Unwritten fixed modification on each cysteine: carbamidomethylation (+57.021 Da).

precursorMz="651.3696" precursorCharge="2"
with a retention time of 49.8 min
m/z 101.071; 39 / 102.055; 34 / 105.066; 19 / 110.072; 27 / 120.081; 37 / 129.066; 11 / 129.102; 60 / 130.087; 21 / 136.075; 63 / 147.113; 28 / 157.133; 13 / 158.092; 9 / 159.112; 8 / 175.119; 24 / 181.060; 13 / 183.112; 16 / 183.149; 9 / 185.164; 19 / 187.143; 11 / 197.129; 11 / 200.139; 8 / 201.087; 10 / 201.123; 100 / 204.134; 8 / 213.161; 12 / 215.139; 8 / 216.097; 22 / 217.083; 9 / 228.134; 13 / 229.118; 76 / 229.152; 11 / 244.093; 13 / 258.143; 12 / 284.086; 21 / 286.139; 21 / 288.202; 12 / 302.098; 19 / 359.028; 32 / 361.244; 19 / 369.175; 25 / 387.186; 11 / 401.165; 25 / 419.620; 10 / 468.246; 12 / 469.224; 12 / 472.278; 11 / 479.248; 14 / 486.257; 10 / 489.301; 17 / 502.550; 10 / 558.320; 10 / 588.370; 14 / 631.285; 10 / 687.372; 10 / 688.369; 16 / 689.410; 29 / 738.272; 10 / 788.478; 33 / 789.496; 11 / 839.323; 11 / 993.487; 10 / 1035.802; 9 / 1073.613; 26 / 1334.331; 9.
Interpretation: VEGDIVTVQTLK (confident)
Elemental formula: C57H100N14O20; Calculated monoisotopic mass: 1300.7238 Da; Precursor error: +0.6 ppm; Intensity explained: 46%; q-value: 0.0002; Measured neutral mass: 1300.725 Da; Stretches of unproven order: V1-E2, V6-T7, T10-L11
Fragment matches:
m/z 101.071; 39 imm Q / 102.055; 34 imm E / 105.066; 19 unassigned / 110.072; 27 unassigned / 120.081; 37 unassigned / 129.066; 11 unassigned / 129.102; 60 y1-H2O / 130.087; 21 y1-NH3 / 136.075; 63 unassigned / 147.113; 28 y1 / 157.133; 13 unassigned / 158.092; 9 unassigned / 159.112; 8 unassigned / 175.119; 24 unassigned / 181.060; 13 unassigned / 183.112; 16 unassigned / 183.149; 9 unassigned / 185.164; 19 unassigned / 187.143; 11 unassigned / 197.129; 11 unassigned / 200.139; 8 unassigned / 201.087; 10 unassigned / 201.123; 100 a2 / 204.134; 8 unassigned / 213.161; 12 unassigned / 215.139; 8 unassigned / 216.097; 22 unassigned / 217.083; 9 unassigned / 228.134; 13 unassigned / 229.118; 76 b2 / 229.152; 11 unassigned / 244.093; 13 unassigned / 258.143; 12 a3 / 284.086; 21 int(EGD-H2O) / 286.139; 21 b3 / 288.202; 12 unassigned / 302.098; 19 int(EGD) / 359.028; 32 unassigned / 361.244; 19 y3 / 369.175; 25 unassigned / 387.186; 11 unassigned / 401.165; 25 b4 / 419.620; 10 unassigned / 468.246; 12 unassigned / 469.224; 12 unassigned / 472.278; 11 y4-NH3 / 479.248; 14 unassigned / 486.257; 10 unassigned / 489.301; 17 y4 / 502.550; 10 unassigned / 558.320; 10 unassigned / 588.370; 14 y5 / 631.285; 10 unassigned / 687.372; 10 unassigned / 688.369; 16 unassigned / 689.410; 29 unassigned / 738.272; 10 unassigned / 788.478; 33 y7 / 789.496; 11 unassigned / 839.323; 11 unassigned / 993.487; 10 unassigned / 1035.802; 9 unassigned / 1073.613; 26 y10 / 1334.331; 9 unassigned.

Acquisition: Protease for the digest: trypsin. Note that the data were acquired on Q Exactive with HCD fragmentation.